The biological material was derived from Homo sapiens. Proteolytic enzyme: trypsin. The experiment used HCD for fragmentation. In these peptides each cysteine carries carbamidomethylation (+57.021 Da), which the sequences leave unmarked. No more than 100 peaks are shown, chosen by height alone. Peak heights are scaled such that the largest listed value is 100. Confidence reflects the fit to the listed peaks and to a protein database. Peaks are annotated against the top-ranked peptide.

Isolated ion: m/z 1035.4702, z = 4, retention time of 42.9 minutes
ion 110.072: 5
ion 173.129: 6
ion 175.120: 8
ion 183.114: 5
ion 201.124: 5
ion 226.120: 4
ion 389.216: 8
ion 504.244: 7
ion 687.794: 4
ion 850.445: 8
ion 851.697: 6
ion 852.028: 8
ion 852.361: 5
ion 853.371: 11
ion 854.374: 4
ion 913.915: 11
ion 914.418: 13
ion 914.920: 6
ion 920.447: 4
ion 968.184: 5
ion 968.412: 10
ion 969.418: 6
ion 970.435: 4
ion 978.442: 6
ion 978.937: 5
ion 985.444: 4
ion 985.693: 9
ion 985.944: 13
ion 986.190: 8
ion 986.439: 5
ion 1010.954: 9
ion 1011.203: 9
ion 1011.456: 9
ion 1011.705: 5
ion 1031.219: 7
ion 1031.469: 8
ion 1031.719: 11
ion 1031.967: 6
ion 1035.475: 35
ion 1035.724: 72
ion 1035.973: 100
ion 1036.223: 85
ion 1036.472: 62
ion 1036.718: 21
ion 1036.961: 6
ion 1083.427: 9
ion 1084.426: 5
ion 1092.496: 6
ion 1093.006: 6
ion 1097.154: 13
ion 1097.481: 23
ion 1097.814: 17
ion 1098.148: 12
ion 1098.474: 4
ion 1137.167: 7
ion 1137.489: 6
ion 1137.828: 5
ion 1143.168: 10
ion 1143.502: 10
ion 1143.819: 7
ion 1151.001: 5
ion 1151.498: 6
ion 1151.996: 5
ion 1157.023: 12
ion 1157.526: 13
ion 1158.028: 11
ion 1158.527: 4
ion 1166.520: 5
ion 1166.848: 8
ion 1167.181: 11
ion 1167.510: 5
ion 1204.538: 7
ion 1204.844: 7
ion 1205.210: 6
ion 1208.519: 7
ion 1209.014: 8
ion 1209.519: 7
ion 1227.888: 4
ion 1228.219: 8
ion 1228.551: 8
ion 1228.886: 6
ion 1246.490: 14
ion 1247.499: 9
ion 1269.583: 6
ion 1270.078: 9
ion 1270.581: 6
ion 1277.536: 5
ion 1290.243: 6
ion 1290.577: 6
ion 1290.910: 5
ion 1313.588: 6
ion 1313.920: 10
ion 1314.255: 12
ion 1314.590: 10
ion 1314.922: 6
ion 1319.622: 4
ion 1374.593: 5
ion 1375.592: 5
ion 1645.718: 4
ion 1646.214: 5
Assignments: 1035.973 = precursor++++ 13C2, 1036.223 = precursor++++ 13C3, 1035.724 = precursor++++ 13C, 1035.475 = precursor++++, 1097.481 = y27+++ 13C, 1097.814 = y27+++ 13C2, 1246.490 = y10, 1157.526 = b21++ 13C, 985.944 = y34++++ 13C2, 1097.154 = y27+++, 914.418 = y15++ 13C, 1098.148 = y27+++ 13C3, 1314.255 = y34+++ 13C2, 1157.023 = b21++, 913.915 = y15++, 1158.028 = b21++ 13C2, 1031.719 = precursor-NH3++++ 13C2, 853.371 = y7, 1167.181 = y29+++ 13C2, 968.412 = y8, 1314.590 = y34+++ 13C3, 1313.920 = y34+++ 13C, 1083.427 = y9, 1247.499 = y10 13C, 1270.078 = b23++ 13C, 985.693 = y34++++ 13C, 1166.848 = y29+++ 13C, 1031.469 = precursor-NH3++++ 13C, 986.190 = y34++++ 13C3, 175.120 = y1, 1228.551 = y31+++ 13C2, 1209.014 = y20++ 13C, 1228.219 = y31+++ 13C, 850.445 = b9, 389.216 = y3, 852.028 = y21+++ 13C, 1209.519 = y20++ 13C2, 1208.519 = y20++, 1031.219 = precursor-NH3++++, 504.244 = y4, 1228.886 = y31+++ 13C3, 914.920 = y15++ 13C2, 1269.583 = b23++, 1031.967 = precursor-NH3++++ 13C3, 1151.498 = y19++ 13C, 969.418 = y8 13C, 851.697 = y21+++, 978.442 = y16++, 1313.588 = y34+++, 1092.496 = b20++, 1270.581 = b23++ 13C2, 173.129 = a2, 1093.006 = b20++ 13C, 1166.520 = y29+++, 1167.510 = y29+++ 13C3, 978.937 = y16++ 13C, 1151.996 = y19++ 13C2, 201.124 = b2, 110.072 = immonium H, 183.114 = b2-H2O, 852.361 = y21+++ 13C2, 1375.592 = y11 13C, 1084.426 = y9 13C, 1151.001 = y19++, 1374.593 = y11, 985.444 = y34++++, 226.120 = int. PQ, 687.794 = y11++, 854.374 = y7 13C, 1158.527 = b21++ 13C3, 1227.888 = y31+++
Leading candidate: VTAGEALAHPYFESLHDTEDEPQVQKYDDSFDDVDR
Estimated probability: 0.99
Modifications: none; Molecular formula: C180H260N46O67; Calculated monoisotopic mass: 4137.8352 Da; Explained intensity: 77%; Source protein: Mitogen-activated protein kinase 12 (MAPK12, P53778); Taxon: Homo sapiens; Observed mass: 4137.852 Da; Residues whose order the peaks leave open: V1-T2, A3-E5, A6-L7, A8-H9, P10-L15, T18-D20, P22-Q23, V24-Q25, S30-D32, V34-D35